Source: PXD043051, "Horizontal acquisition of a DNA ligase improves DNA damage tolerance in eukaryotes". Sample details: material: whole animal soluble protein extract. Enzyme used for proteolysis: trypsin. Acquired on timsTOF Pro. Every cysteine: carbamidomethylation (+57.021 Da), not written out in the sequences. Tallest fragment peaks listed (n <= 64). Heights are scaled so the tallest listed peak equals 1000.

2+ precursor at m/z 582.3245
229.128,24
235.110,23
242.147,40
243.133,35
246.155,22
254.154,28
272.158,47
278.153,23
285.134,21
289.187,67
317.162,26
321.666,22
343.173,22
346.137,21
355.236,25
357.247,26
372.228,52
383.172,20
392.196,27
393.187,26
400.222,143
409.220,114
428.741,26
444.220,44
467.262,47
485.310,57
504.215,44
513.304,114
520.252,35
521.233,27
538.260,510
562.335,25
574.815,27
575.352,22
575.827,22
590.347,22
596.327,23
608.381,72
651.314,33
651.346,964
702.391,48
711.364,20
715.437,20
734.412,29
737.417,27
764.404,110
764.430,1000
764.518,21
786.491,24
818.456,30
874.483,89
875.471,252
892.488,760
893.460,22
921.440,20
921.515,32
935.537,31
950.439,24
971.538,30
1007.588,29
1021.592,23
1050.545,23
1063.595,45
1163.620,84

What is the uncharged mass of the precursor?
Taking the proton mass 1.00728 off the m/z and then multiplying by 2 gives 1162.634 Da.

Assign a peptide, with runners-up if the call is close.
#1 TGLQLLEYAR | secure, 99%

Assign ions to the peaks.
mz,ion
246.155,y2
409.220,y3
538.260,y4
651.346,y5
764.430,y6
892.488,y7
272.158,b3
400.222,b4
513.304,b5
229.128,y2-NH3
392.196,y3-NH3
520.252,y4-H2O
521.233,y4-NH3
874.483,y7-H2O
875.471,y7-NH3
254.154,b3-H2O
608.381,b6-H2O
737.417,b7-H2O
485.310,a5
235.110,int. YA
243.133,int. LE
355.236,int. LQL

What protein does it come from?
U5 small nuclear ribonucleoprotein 200 kDa helicase (EDS130_LOCUS5758, A0A813TVY1, Adineta ricciae), residues 746 to 755 (other genes whose proteins hold it: 11).